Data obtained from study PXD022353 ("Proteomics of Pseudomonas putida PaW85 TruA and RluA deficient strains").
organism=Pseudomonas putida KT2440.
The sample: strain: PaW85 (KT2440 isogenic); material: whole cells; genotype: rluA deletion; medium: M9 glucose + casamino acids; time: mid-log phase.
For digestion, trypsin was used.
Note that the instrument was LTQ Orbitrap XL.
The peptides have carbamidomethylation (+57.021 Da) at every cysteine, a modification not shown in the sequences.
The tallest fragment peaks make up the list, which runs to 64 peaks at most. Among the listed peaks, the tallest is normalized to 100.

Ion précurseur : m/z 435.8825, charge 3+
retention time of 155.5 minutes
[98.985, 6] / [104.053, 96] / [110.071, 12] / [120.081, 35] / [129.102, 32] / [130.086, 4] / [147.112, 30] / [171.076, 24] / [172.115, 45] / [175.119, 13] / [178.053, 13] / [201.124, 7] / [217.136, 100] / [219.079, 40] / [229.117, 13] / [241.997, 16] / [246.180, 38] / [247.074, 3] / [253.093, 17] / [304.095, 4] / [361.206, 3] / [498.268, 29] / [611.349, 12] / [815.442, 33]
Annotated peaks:
* 147.112 = y1
* 246.180 = y2
* 361.206 = y3
* 498.268 = y4
* 611.349 = y5
* 815.442 = y7
* 129.102 = y1-18
* 130.086 = y1-17
* 217.136 = a2
* 201.124 = LD-28 internal
* 219.079 = DM-28 internal
* 229.117 = LD internal
* 247.074 = DM internal
* 253.093 = HD internal
* 304.095 = DMG internal
* 104.053 = M immonium
* 110.071 = H immonium
* 120.081 = F immonium
Proposed sequence: MLDMGFIHDVK
Match probability: 0.99
Chemical formula: C58H92N14O16S2
Intensity explained: 81%
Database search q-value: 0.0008
Taxon: Pseudomonas putida
Observed mass: 1304.626 Da
Stretches of unproven order: M1-M4, G5-F6